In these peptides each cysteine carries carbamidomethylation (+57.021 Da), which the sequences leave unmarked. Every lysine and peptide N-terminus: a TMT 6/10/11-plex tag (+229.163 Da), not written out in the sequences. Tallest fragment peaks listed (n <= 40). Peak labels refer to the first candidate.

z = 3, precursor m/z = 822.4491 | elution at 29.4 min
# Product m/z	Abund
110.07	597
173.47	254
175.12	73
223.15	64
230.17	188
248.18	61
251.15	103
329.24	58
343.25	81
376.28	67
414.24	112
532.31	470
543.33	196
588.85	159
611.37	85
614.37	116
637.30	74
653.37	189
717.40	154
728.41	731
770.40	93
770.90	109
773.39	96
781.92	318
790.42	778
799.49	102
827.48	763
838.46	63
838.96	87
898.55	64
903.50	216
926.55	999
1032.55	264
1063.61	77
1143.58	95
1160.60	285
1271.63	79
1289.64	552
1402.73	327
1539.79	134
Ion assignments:
mz,ion
175.12,y1 +R
790.42,y7
903.50,y8 +I
1032.55,y9 +E
1160.60,y10 +Q
1289.64,y11 +E
1402.73,y12 +L
1539.79,y13 +H
770.40,y13++
329.24,b1 +V
543.33,b3 +VD
614.37,b4 +A
728.41,b5 +N
827.48,b6 +V
926.55,b7 +V
1063.61,b8 +H
532.31,b8++
588.85,b9++ +L
653.37,b10++ +E
717.40,b11++ +Q
781.92,b12++ +E
838.46,b13++ +I
773.39,y7-NH3
1143.58,y10-NH3
1271.63,y11-H2O
799.49,a6
898.55,a7
223.15,internal-HL-CO
251.15,internal-HL
110.07,immonium H
230.17,tag ion
770.90,y13++ 13C
838.96,b13++ 13C
Top candidate: VVDANVVHLEQEIPLNGSFR
Est. probability: 0.99
Formula: C107[13C]4H178N29[15N]O33
Monoisotopic mass: 2464.3277 Da
Precursor mass error: -0.9 ppm
Protein: Phenol 2-monooxygenase-like protein (CTHT_0016100, G0S261)
Residues: 475-494

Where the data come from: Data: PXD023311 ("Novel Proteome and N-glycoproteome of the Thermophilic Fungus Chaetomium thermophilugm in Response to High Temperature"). The sample derives from Thermochaetoides thermophila. Experimental condition: strain: CGMCC 3.17990; material: mycelium; medium: CCM medium; time: 3 days growth; temperature: 30, 50 and 55 °C mixed in one TMT set; fraction: 1. Proteolytic enzyme: trypsin. MS/MS on Q Exactive Plus, fragmentation by HCD.